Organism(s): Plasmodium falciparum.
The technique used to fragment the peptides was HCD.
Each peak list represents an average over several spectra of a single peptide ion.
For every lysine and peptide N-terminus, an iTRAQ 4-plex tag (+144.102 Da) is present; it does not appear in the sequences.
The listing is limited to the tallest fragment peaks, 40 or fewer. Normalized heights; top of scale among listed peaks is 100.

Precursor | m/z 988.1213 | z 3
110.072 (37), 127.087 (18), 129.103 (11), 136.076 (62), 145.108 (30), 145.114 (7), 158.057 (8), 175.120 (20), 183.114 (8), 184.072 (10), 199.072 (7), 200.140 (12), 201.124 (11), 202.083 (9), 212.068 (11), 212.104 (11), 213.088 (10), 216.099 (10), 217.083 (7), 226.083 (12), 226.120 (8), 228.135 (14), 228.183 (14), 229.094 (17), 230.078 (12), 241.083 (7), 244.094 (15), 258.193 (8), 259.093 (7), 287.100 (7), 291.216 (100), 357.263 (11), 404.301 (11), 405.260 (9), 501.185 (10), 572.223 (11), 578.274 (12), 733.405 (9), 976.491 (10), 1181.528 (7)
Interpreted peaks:
136.076: immonium Y
145.108: tag ion
175.120: y1
258.193: b1
357.263: b2
578.274: y5
733.405: b5
976.491: b7
1181.528: y11
Assignment: IVFNDENIEDGDYLSSENSVSANMR (prob. 90%)
Order not fixed by the main ion series: F3-D5, E6-N7, I8-L14, S15-V20, S21-M24